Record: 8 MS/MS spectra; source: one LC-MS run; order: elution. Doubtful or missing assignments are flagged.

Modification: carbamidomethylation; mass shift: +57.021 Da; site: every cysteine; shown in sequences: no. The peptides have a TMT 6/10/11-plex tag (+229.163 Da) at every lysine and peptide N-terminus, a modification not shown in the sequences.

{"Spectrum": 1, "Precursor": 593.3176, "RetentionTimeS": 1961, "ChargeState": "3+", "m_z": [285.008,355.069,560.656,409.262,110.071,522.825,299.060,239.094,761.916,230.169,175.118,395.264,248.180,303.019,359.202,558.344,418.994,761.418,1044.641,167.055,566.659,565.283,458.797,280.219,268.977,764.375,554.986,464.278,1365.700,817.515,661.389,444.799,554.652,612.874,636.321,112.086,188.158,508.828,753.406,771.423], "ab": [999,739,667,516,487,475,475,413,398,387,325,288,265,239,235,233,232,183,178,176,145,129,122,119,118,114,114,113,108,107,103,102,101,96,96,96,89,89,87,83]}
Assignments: [(175.118, "y1 +R"), (359.202, "y3 +PS"), (817.515, "b3 +KTE"), (409.262, "b3 2+"), (458.797, "b4 2+ +V"), (1044.641, "b5 +Q"), (522.825, "b5 2+"), (558.344, "b6 2+ +A"), (565.283, "y5-H3PO4"), (636.321, "y6-H3PO4"), (764.375, "y7-H3PO4"), (661.389, "b8-H3PO4 2+"), (560.656, "prec-H3PO4 3+"), (110.071, "immonium H"), (112.086, "immonium R-NH3"), (230.169, "whole tag")]
What it could be:
1. KTEVQAHS[Phospho]PSR: 99%
Calculated mass: 1776.9289 Da
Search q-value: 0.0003
From protein: Microtubule-associated protein 2 (MAP2, P11137)

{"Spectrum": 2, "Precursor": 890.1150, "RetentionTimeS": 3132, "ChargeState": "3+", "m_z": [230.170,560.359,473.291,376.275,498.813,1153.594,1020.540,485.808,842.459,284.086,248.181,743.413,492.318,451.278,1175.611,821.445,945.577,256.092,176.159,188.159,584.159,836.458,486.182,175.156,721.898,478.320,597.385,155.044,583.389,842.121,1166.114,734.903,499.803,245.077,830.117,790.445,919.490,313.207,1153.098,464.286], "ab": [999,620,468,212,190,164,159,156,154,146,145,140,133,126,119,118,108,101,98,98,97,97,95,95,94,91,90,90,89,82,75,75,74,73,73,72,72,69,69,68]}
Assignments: [(376.275, "y1 +K"), (560.359, "y3 +PS"), (790.445, "y5 +TE"), (919.490, "y6 +E"), (1020.540, "y7 +T"), (230.170, "whole tag")]
What it could be:
1. M[Oxidation]TS[Phospho]LETKTSDTETEPSK: 35%
2. M[Oxidation]T[Phospho]SLETKTSDTETEPSK: 30%
3. M[Oxidation]TSLETKTS[Phospho]DTETEPSK: 10%
4. M[Oxidation]TSLET[Phospho]KTSDTETEPSK: 10%
The doubt is over which residue is modified.

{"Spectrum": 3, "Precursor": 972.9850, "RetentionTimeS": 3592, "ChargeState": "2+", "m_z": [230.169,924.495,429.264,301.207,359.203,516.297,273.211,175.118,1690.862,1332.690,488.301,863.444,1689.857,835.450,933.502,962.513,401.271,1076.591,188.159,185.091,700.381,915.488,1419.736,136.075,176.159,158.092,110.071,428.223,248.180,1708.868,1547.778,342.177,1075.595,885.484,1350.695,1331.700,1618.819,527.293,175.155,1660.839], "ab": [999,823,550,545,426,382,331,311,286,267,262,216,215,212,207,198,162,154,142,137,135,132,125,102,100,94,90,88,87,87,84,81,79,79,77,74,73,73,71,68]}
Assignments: [(175.118, "y1 +R"), (359.203, "y3 +PS"), (301.207, "b1 +A"), (429.264, "b2 +Q"), (516.297, "b3 +S"), (700.381, "b5 +PS"), (863.444, "b6 +Y"), (962.513, "b7 +V"), (1075.595, "b8 +I"), (158.092, "y1-NH3"), (342.177, "y3-NH3"), (428.223, "y4-H3PO4"), (527.293, "y5-H3PO4"), (885.484, "y9-H3PO4"), (1331.700, "y13-H3PO4"), (273.211, "a1"), (401.271, "a2"), (488.301, "a3"), (835.450, "a6"), (185.091, "int(SP)"), (136.075, "immonium Y"), (230.169, "whole tag")]
What it could be:
1. AQSPSYVISTGVS[Phospho]PSR: 98%
Calculated mass: 1943.9557 Da
From protein: Plakophilin-4 (PKP4, Q99569)

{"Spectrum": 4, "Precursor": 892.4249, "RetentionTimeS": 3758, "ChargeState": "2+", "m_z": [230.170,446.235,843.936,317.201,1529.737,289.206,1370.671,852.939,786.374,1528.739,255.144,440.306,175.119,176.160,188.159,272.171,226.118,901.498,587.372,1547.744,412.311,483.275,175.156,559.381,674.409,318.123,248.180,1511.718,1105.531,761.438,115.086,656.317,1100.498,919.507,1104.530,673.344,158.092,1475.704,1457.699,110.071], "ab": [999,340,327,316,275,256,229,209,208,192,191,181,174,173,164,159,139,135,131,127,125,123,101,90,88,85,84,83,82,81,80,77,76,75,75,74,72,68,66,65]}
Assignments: [(175.119, "y1 +R"), (673.344, "y5"), (1104.530, "y10"), (317.201, "b1 +S"), (158.092, "y1-NH3"), (318.123, "y2-NH3"), (656.317, "y5-NH3"), (483.275, "b3-H3PO4"), (289.206, "a1"), (230.170, "whole tag"), (1105.531, "y10 13C")]
What it could be:
1. SPS[Phospho]VAAMASPQLCR: 85%
Calculated mass: 1782.8361 Da
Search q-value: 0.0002
From protein: Isoform 2 of 3-mercaptopyruvate sulfurtransferase (MPST, P25325-2)

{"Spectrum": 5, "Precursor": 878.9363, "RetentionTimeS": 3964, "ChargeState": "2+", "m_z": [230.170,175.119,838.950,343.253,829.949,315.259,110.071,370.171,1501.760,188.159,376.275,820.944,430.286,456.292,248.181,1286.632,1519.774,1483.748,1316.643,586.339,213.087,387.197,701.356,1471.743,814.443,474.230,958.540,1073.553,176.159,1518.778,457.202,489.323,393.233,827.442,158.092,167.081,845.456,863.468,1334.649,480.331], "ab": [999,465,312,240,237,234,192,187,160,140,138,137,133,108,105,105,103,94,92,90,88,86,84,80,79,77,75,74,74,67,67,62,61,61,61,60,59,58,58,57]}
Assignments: [(175.119, "y1 +R"), (387.197, "y3 +PD"), (474.230, "y4 +S"), (701.356, "y6 +LN"), (814.443, "y7 +L"), (1073.553, "y10 +SAT"), (343.253, "b1 +L"), (430.286, "b2 +S"), (158.092, "y1-NH3"), (370.171, "y3-NH3"), (457.202, "y4-NH3"), (1316.643, "y13-H3PO4"), (586.339, "b4-H3PO4"), (845.456, "b7-H3PO4"), (958.540, "b8-H3PO4"), (315.259, "a1"), (489.323, "a3"), (829.949, "prec-H3PO4 2+"), (213.087, "int(PD)"), (230.170, "whole tag")]
What it could be:
1. LSSS[Phospho]SATLLNSPDR: 70%
2. LSS[Phospho]SSATLLNSPDR: 25%
The doubt is over which residue is modified.
From protein: Ensconsin (MAP7, Q14244)

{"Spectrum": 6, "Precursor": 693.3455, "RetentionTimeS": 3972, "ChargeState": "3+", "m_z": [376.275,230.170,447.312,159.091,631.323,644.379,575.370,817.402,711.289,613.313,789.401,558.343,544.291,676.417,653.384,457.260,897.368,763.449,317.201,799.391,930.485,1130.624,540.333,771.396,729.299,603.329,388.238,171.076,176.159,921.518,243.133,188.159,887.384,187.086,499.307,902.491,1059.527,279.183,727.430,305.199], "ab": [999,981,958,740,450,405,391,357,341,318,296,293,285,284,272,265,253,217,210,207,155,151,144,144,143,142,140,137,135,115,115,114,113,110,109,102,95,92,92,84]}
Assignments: [(376.275, "y1 +K"), (447.312, "y2 +A"), (575.370, "y3 +Q"), (676.417, "y4 +T"), (763.449, "y5 +S"), (921.518, "y7 +GT"), (317.201, "b1 +S"), (388.238, "b2 +A"), (729.299, "b5 +S[Phospho]SS"), (558.343, "y3-NH3"), (457.260, "b3-H3PO4"), (544.291, "b4-H3PO4"), (631.323, "b5-H3PO4"), (711.289, "b5-H2O"), (817.402, "b6-H3PO4"), (897.368, "b6-H2O"), (930.485, "b7-H3PO4"), (1059.527, "b8-H3PO4"), (243.133, "int(LE)"), (159.091, "immonium W"), (230.170, "whole tag")]
What it could be:
1. SAS[Phospho]SSWLEGTSTQAK: 90%
2. SASS[Phospho]SWLEGTSTQAK: 10%
The doubt is over which residue is modified.
Calculated mass: 2077.0135 Da
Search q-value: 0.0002
From protein: Protein phosphatase 1 regulatory subunit 12C (PPP1R12C, Q9BZL4)

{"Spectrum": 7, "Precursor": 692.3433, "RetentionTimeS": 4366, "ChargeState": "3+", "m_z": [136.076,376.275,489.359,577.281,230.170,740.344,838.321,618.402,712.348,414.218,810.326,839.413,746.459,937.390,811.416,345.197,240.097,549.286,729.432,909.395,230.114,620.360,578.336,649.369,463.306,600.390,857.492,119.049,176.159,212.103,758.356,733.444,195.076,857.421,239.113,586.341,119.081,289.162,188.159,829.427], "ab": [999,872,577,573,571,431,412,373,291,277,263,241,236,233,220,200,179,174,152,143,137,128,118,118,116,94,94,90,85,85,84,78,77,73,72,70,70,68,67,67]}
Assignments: [(376.275, "y1 +K"), (489.359, "y2 +L"), (618.402, "y3 +E"), (746.459, "y4 +Q"), (345.197, "b1 +D"), (838.321, "b4 +S[Phospho]YY"), (937.390, "b5 +V"), (600.390, "y3-H2O"), (729.432, "y4-NH3"), (857.492, "y5-NH3"), (414.218, "b2-H3PO4"), (577.281, "b3-H3PO4"), (740.344, "b4-H3PO4"), (839.413, "b5-H3PO4"), (810.326, "a4"), (909.395, "a5"), (212.103, "int(TQ-H2O)"), (230.114, "int(TQ)"), (136.076, "immonium Y"), (230.170, "whole tag")]
What it could be:
1. DS[Phospho]YYVYTQQELK: 99%
Calculated mass: 2074.0066 Da
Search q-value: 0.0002
From protein: Dedicator of cytokinesis protein 5 (DOCK5, Q9H7D0)

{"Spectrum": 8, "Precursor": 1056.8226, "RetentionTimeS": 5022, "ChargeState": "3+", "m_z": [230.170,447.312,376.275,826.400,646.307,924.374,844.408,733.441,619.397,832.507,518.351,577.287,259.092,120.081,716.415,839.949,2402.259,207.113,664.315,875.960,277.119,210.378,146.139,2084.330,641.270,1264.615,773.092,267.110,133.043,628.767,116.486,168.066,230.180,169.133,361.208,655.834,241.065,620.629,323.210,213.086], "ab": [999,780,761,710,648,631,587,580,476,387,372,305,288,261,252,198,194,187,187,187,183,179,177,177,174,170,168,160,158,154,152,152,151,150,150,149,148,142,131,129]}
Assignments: [(376.275, "y1 +K"), (447.312, "y2 +A"), (518.351, "y3 +A"), (619.397, "y4 +T"), (733.441, "y5 +N"), (832.507, "y6 +V"), (361.208, "b1 +M"), (577.287, "b3 +SE"), (664.315, "b4 +S"), (716.415, "y5-NH3"), (646.307, "b4-H2O"), (844.408, "b6-H3PO4"), (924.374, "b6-H2O"), (259.092, "int(EE)"), (277.119, "int(FE)"), (120.081, "immonium F"), (133.043, "immonium C(cam)"), (230.170, "whole tag")]
What it could be:
1. MSESPT[Phospho]PCSGSSFEETEALVNTAAK: 45%
2. MSES[Phospho]PTPCSGSSFEETEALVNTAAK: 40%
The doubt is over which residue is modified.

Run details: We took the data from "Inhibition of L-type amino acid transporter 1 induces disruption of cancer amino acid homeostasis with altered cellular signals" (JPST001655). The origin of the sample is Homo sapiens. Recorded for this sample: material: biliary tract cancer cells; strain: KKU-100; time: 30 min; extract: Fe(III)-IMAC phosphopeptide enrichment. Proteolytic enzyme: trypsin. Measured on Q Exactive.